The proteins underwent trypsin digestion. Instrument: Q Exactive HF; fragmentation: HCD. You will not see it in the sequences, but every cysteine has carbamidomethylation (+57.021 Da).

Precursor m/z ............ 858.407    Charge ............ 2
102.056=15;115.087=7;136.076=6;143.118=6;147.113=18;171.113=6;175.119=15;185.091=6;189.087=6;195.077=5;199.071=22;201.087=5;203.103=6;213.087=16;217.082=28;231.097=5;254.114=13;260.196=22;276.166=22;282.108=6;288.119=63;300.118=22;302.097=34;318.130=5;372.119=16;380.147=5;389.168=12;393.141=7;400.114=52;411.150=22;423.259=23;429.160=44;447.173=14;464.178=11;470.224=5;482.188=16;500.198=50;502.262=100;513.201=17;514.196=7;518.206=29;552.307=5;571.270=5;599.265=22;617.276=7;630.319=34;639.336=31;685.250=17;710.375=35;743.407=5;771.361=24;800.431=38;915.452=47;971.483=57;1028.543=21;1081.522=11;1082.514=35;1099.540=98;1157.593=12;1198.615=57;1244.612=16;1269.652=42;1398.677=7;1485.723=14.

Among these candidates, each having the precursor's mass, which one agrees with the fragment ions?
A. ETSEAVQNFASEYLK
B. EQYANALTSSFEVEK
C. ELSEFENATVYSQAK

Choice A (ETSEAVQNFASEYLK). Compare the matched b and y ions: 17 for A, 1 for B and 1 for C.

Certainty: 99%
Peak assignments: a1 (102.056), immonium Y (136.076), int AV-CO (143.118), y1 (147.113), int AV (171.113), int TS (189.087), int SE-H2O (199.071), int EA (201.087), a2 (203.103), b2-H2O (213.087), int SE (217.082), b2 (231.097), y2 (260.196), int SEA (288.119), b3-H2O (300.118), b3 (318.130), int SEY (380.147), int TSEA (389.168), y3 (423.259), b4-H2O (429.160), b4 (447.173), b5-H2O (500.198), b5 (518.206), y4 (552.307), b6-H2O (599.265), b6 (617.276), y5 (639.336), y6 (710.375), y8 (971.483), y9-H2O (1081.522), y9-NH3 (1082.514), y9 (1099.540), y10 (1198.615), y11 (1269.652), y12 (1398.677), y13 (1485.723)